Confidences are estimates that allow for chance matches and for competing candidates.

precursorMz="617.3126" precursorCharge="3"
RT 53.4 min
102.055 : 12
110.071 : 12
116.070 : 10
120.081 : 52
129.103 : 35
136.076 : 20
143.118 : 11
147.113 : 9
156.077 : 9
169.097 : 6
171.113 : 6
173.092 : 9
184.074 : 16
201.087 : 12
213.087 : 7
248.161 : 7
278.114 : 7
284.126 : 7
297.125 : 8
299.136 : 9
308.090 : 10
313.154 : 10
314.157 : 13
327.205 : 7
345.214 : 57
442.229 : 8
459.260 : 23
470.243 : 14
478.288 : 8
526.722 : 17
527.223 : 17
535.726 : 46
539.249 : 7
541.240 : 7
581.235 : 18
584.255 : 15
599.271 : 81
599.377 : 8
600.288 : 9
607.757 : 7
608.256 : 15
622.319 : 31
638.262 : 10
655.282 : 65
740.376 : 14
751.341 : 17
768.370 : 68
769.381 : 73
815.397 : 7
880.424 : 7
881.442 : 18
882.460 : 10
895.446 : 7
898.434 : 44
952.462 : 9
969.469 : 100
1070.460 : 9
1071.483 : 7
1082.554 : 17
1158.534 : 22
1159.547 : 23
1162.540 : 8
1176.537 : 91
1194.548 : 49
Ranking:
1. APDAWNILAEFYNPTK | 99%
Chemical formula: C87H124N20O25
Matched intensity: 56%
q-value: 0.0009
Protein match: Bifunctional 3'-phosphoadenosine 5'-phosphosulfate synthase-like (LOC103517628, A0A3Q0JAI0)
Location: 500-515
Species: Diaphorina citri
Residues the ladder does not order: A1-P2, A4-W5
Ion assignments:
- Imm-E, 102.06
- y2-NH3 2+, 116.07
- Imm-F, 120.08
- y1-H2O, 129.10
- Imm-Y, 136.08
- y1, 147.11
- b2, 169.10
- int(AE-CO), 173.09
- int(AE), 201.09
- int(PD), 213.09
- y2, 248.16
- int(YN), 278.11
- b3, 284.13
- y3-H2O, 327.21
- y3, 345.21
- y4-NH3, 442.23
- y4, 459.26
- b5, 541.24
- y5, 622.32
- b6-NH3, 638.26
- b6, 655.28
- a7, 740.38
- b7-NH3, 751.34
- b7, 768.37
- y6, 769.38
- y7-H2O, 880.42
- b8, 881.44
- y7, 898.43
- y8, 969.47
- y9, 1082.55

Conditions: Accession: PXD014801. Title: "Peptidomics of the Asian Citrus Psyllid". Species of origin: Diaphorina citri. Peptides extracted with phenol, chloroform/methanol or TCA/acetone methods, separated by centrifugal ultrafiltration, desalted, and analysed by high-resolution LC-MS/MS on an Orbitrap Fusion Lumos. Enzyme: none (no digestion step). These spectra were measured on Orbitrap Fusion Lumos.